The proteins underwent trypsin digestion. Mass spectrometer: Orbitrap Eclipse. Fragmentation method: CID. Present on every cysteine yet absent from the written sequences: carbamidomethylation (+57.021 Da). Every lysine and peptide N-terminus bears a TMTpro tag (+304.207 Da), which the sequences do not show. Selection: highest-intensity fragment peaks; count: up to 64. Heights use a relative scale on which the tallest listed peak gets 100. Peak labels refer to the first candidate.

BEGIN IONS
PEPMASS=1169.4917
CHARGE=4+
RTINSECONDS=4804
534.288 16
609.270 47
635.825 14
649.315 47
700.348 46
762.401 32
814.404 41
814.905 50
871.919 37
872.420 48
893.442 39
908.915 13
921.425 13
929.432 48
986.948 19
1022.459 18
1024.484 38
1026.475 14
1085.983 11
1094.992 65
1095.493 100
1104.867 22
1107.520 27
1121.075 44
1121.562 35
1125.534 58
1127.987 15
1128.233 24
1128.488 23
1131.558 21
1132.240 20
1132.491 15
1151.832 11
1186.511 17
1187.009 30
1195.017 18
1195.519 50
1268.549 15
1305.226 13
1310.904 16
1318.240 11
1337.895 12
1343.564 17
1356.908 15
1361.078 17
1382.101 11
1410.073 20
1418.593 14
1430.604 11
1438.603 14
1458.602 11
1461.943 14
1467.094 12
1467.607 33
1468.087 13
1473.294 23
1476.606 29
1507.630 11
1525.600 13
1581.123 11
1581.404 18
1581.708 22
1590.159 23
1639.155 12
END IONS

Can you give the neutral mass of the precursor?
The expression (m/z − 1.00728) × 4 evaluates to 4673.938 Da.

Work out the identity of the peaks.
b2 at 534.288, y5 at 609.270, y8²⁺ at 635.825, b3 at 649.315, y9²⁺ at 700.348, b4 at 762.401, y11²⁺ at 814.404, y11²⁺ isotope at 814.905, y12²⁺ at 871.919, y12²⁺ isotope at 872.420, b5 at 893.442, y13²⁺ at 929.432, y14²⁺ at 986.948, b15²⁺ at 1022.459, b6 at 1024.484, y16-H3PO4²⁺ at 1094.992, y16-H3PO4²⁺ isotope at 1095.493, b7-H2O at 1107.520, b7 at 1125.534, b17-H2O²⁺ at 1128.488, b18-NH3²⁺ at 1186.511, b18-NH3²⁺ isotope at 1187.009, b18²⁺ at 1195.017, b18²⁺ isotope at 1195.519, b19²⁺ at 1268.549, b24²⁺ at 1581.123

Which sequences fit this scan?
NDDIMMTPNNNHNNNTEDFS[Phospho]DDDLDEKNDEMSSR
Est. probability: 98%
Also possible: n/a

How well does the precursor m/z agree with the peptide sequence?
The m/z calculates to 1169.4911, so the error is +0.6 ppm.